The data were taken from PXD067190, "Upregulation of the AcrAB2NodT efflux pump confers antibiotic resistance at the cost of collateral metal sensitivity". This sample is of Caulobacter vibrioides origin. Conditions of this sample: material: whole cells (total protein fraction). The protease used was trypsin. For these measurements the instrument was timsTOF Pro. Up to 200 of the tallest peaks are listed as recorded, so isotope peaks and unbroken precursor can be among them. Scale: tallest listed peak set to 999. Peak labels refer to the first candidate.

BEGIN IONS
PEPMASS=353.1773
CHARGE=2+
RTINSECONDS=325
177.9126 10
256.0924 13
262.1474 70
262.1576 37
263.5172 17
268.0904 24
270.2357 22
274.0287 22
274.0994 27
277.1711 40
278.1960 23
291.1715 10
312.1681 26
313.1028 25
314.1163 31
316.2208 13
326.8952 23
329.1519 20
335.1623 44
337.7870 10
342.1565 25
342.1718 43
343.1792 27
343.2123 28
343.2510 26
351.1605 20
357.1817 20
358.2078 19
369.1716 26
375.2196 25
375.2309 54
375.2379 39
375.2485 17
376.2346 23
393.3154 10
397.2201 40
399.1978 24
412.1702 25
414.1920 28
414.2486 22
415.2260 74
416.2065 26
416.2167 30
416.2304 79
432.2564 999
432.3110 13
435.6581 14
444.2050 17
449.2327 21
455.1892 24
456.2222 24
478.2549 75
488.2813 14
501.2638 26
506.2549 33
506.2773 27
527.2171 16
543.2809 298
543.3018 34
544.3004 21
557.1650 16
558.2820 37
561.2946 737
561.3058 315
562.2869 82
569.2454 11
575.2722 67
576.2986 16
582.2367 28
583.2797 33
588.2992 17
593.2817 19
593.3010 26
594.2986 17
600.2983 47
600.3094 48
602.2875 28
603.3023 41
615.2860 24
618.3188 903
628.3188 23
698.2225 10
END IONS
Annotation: y2 at 262.15; y3 at 375.24; y4 at 432.26; y5 at 561.29; y6 at 618.32; b3 at 274.10; b5 at 444.21; y3-NH3 at 358.21; y4-H2O at 414.25; y4-NH3 at 415.23; y5-H2O at 543.28; y6-H2O at 600.31; b3-H2O at 256.09
Interpretation: SGEGLSR (confidence 99%)
Mods: none; Elemental formula: C27H48N10O12; Monoisotopic mass: 704.3453 Da; Precursor mass error: -7.5 ppm; Explained intensity: 60%; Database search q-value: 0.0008; Protein match: Trigger factor (tig, P0CAX0); Neutral mass: 704.340 Da; Order not shown by the fragments: S6-R7